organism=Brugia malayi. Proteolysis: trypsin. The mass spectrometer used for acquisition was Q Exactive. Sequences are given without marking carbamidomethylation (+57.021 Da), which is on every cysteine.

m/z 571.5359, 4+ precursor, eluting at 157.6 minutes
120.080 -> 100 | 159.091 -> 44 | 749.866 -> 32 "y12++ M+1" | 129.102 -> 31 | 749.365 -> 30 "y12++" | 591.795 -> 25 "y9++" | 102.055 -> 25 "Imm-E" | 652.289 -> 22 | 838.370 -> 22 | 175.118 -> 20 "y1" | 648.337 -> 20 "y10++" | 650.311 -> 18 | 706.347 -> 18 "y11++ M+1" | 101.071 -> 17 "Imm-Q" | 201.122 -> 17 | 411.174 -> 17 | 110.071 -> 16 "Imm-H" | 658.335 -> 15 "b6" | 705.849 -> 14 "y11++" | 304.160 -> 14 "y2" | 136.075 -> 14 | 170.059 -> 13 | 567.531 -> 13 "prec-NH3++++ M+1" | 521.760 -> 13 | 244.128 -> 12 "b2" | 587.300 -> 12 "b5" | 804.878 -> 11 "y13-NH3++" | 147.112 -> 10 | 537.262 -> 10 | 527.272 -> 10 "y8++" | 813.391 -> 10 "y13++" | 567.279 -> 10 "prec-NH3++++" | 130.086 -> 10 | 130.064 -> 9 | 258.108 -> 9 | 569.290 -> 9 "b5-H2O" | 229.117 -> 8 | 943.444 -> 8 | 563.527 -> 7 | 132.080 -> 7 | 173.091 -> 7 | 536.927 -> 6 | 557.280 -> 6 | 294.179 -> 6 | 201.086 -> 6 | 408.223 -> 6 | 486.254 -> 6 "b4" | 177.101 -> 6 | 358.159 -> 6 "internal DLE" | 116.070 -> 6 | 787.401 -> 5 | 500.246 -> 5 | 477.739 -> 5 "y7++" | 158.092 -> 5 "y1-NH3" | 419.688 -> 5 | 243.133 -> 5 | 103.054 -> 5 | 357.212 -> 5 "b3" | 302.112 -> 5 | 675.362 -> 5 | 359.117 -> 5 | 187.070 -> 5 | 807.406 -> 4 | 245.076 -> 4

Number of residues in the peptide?
The peptide has 19 residues.

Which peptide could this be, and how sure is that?
KDLETAQSDLEVLRDHEER (near certain)

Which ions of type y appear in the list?
y1, y2, y7, y8, y9, y10, y11, y12 and y13.

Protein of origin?
Major antigen, putative (Bma-lfi-1.1, A0A4E9FCT2), residues 1489 to 1507; it is shared, with other genes numbering 1.

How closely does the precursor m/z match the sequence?
m/z calculated: 571.5357. Resulting error: +0.3 ppm.